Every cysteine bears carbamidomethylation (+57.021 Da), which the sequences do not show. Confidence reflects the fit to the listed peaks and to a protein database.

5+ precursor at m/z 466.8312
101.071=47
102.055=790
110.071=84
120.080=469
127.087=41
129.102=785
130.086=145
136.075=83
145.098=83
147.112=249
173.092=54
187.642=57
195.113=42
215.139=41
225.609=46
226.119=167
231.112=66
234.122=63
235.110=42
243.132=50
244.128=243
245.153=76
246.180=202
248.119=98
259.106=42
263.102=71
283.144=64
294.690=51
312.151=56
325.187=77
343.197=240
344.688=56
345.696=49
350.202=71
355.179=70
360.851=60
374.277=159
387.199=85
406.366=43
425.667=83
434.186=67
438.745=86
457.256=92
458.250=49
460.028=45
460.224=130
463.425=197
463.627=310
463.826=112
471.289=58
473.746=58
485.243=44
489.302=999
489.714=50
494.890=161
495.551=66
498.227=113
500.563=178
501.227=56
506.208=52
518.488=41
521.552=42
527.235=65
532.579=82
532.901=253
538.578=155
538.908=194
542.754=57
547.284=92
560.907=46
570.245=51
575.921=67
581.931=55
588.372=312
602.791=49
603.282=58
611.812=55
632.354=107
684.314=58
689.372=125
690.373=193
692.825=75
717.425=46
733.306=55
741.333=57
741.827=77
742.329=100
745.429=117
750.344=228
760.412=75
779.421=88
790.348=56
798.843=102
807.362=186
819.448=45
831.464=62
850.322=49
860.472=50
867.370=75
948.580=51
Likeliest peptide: KN[+0.9840]NHQEDKIEFDNEVDKVK - 45%; KNN[+0.9840]HQEDKIEFDNEVDKVK - 40%; KNNHQ[+0.9840]EDKIEFDNEVDKVK - 15%
Protein's organism: Homo sapiens | Observed mass: 2329.120 Da
Peak annotations (top candidate): 489.302 y4, 102.055 Imm-E, 129.102 y1-H2O, 120.080 Imm-F, 588.372 y5, 463.627 precursor-NH3^5 isotope, 147.112 y1, 244.128 b2, 343.197 int(VDK), 750.344 b12++, 246.180 y2, 463.425 precursor-NH3^5, 538.908 b13+++ isotope, 807.362 b13++, 500.563 b12+++, 226.119 b2-H2O, 374.277 y3, 538.578 b13+++, 130.086 y1-NH3, 498.227 b8++, 463.826 precursor-NH3^5 2nd isotope, 798.843 b13-NH3++, 742.329 b12-NH3++ isotope, 248.119 b4++, 547.284 y9++, 110.071 Imm-H, 425.667 b7-NH3++, 741.827 b12-NH3++, 245.153 y4++, 867.370 b7, 692.825 b11++, 350.202 y6-H2O++, 263.102 int(FD), 434.186 b7++, 831.464 y7, 473.746 y8++, 471.289 y4-H2O, 684.314 b11-NH3++, 603.282 y10-NH3++, 187.642 y3++, 741.333 b12-H2O++, 501.227 int(QEDK), 312.151 b5++, 611.812 y10++, 294.690 y5++, 489.714 b8-NH3++, 243.132 int(IE), 850.322 b7-NH3, 602.791 y10-H2O++, 101.071 Imm-Q, 717.425 y6, 235.110 int(FD-CO), 215.139 int(IE-CO)

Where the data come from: organism=Homo sapiens. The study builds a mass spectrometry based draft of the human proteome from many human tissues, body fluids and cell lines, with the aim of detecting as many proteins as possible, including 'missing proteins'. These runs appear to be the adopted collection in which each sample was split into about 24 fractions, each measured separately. Proteins were cut into peptides with trypsin. The data were collected using HCD fragmentation.